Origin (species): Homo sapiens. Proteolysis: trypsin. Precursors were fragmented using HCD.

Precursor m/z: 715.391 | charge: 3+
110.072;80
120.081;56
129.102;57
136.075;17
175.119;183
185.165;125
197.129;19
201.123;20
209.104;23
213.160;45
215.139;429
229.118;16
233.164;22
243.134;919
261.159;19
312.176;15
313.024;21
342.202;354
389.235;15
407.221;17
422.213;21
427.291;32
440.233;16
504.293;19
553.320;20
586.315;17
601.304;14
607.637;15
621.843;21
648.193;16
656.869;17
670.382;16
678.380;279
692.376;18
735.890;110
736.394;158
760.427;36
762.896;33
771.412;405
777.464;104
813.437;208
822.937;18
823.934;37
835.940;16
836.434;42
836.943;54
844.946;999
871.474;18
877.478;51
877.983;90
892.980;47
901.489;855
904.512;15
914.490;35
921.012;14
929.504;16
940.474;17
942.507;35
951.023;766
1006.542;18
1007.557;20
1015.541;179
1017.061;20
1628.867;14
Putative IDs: {"LEVIFADLARRKDDAQQR": 0.90}
Mods: none; Formula: C92H154N30O29; Intensity explained: 37%; From protein: NCK-interacting protein with SH3 domain (NCKIPSD, Q9NZQ3); Protein's organism: Homo sapiens; Observed mass: 2143.151 Da
What each peak is:
b2+	243.134
a2+	215.139
b3+	342.202
b14-NH3++	813.437
y1+	175.119
y12++	736.394
VI-CO internal	185.165
imm F	120.081
y14-H2O++ iso1	836.943
y15-H2O++	892.980
VI internal	213.160
y14-H2O++	836.434
y16-H2O++	942.507
y13-H2O++	762.896
IF-CO internal	233.164
EV-CO internal	201.123
IF internal	261.159
EV internal	229.118